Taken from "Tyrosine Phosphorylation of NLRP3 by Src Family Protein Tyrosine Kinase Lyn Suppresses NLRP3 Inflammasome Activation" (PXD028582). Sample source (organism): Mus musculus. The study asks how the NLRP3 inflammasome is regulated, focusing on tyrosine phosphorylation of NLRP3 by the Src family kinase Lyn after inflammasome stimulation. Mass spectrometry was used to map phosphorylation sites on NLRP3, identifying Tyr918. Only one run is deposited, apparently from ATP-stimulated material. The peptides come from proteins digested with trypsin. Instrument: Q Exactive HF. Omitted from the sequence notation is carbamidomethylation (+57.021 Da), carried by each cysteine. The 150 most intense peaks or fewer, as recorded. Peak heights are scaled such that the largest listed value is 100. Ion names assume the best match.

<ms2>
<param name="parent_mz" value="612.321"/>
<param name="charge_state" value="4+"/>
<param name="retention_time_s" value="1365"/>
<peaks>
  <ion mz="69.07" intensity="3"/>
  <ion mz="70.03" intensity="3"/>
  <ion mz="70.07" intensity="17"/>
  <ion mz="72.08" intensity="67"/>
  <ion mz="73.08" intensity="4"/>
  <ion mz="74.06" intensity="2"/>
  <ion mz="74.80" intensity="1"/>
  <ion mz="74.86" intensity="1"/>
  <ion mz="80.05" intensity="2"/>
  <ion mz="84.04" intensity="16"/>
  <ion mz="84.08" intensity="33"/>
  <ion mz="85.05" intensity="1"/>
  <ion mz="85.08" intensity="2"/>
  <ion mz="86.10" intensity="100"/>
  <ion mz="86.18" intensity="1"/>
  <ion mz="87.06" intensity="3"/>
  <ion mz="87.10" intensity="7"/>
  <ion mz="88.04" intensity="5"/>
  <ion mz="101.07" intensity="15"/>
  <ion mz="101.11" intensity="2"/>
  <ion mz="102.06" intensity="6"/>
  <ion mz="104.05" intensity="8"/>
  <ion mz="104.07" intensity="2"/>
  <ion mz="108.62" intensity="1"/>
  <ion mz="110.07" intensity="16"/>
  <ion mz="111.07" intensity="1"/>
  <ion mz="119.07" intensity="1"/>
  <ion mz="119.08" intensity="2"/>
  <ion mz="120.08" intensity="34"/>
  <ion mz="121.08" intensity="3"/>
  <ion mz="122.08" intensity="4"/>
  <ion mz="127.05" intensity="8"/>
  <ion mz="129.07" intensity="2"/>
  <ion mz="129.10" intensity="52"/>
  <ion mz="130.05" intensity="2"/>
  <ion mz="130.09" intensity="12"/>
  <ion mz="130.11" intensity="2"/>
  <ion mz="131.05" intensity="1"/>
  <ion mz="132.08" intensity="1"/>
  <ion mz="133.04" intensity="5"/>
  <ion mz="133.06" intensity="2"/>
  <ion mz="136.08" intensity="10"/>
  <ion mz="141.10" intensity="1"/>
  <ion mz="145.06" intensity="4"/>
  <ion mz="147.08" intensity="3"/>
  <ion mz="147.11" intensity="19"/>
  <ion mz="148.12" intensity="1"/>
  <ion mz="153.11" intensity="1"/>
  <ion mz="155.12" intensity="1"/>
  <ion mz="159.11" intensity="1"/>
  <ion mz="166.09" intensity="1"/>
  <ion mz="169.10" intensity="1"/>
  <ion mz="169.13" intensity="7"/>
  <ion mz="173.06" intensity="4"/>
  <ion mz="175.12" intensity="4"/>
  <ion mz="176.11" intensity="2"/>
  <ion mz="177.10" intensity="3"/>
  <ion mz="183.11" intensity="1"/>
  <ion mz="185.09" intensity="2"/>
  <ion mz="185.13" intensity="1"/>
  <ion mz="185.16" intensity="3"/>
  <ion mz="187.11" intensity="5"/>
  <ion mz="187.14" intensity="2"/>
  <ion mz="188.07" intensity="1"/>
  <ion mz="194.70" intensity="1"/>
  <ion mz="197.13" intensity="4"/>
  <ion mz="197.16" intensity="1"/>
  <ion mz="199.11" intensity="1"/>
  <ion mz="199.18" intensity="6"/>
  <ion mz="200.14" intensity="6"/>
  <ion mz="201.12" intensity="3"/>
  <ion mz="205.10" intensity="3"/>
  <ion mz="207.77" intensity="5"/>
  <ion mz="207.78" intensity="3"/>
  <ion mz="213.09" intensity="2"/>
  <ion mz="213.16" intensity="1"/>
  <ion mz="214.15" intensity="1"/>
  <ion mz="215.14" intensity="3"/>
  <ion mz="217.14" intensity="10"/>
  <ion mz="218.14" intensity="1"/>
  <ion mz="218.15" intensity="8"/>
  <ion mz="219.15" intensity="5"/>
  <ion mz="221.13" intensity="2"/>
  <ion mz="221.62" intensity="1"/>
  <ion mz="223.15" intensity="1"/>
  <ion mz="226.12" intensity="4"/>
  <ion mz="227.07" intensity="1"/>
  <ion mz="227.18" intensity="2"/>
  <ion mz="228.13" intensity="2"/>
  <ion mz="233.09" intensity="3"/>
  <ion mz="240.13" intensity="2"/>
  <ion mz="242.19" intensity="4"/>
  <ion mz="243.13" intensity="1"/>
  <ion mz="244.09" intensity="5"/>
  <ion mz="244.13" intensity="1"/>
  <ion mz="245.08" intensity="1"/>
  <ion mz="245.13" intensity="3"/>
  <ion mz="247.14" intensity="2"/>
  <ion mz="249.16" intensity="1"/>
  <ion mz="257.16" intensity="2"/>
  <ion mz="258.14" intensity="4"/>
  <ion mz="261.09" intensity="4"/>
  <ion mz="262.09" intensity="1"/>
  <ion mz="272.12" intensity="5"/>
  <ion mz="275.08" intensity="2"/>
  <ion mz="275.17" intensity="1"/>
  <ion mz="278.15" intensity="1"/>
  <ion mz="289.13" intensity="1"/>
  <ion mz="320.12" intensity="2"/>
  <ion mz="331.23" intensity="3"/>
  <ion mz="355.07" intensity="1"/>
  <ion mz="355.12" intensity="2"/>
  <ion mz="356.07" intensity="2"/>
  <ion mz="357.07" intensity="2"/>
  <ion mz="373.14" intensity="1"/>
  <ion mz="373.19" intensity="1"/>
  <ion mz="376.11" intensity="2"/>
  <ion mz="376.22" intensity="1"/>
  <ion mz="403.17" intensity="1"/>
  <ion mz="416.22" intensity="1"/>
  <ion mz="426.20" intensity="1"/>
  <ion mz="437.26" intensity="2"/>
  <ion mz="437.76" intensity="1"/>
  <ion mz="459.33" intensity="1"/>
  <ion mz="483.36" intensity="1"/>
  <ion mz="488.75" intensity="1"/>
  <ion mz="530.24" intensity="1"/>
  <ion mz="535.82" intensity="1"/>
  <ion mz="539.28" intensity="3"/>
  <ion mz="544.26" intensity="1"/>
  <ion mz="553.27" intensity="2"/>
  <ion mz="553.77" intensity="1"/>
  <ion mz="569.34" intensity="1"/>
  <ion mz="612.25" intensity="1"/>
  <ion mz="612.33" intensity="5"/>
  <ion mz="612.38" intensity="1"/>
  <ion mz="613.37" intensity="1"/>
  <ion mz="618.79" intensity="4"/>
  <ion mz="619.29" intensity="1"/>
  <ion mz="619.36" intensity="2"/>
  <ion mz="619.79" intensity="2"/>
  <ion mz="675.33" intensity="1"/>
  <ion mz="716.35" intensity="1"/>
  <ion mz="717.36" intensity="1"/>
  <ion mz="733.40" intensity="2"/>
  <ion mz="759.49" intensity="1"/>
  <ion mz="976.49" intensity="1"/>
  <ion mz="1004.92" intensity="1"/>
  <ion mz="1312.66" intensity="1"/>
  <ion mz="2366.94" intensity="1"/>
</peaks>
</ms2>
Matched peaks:
y1 2+: 74.06
imm E-H2O: 84.04
imm K-NH3: 84.08
imm E-H2O 13C: 85.05
imm K-NH3 13C: 85.08
imm L/I: 86.10
imm N: 87.06
imm L/I 13C: 87.10
imm D: 88.04
imm Q: 101.07
imm K: 101.11
imm E: 102.06
imm M: 104.05
y1-H2O: 129.10
y1-NH3: 130.09
y1-H2O 13C: 130.11
imm C(cam): 133.04
y1: 147.11
y1 13C: 148.12
y2-H2O: 200.14
y2-NH3: 201.12
y2: 218.15
b2: 242.19
y3: 331.23
int EDQ-H2O: 355.12
int EDQ: 373.14
int MED: 376.11
int NCK: 403.17
y4: 459.33
b4: 483.36
y8 2+: 488.75
y9-H2O 2+: 544.26
y9 2+: 553.27
y9 2+ 13C: 553.77
y10 2+: 618.79
y10 2+ 13C: 619.29
y5: 619.36
y11 2+: 675.33
y6: 733.40
y8: 976.49
Likeliest peptide: LKKLEEDQIIMEDQNCKLAK
ID confidence: 0.99
Runners-up: none found
Mods: only the fixed ones; Bond coverage: 12 of 19; Protein match: Myosin-9 (Myh9, Q8VDD5); Location: 973-992; Protein's organism: Mus musculus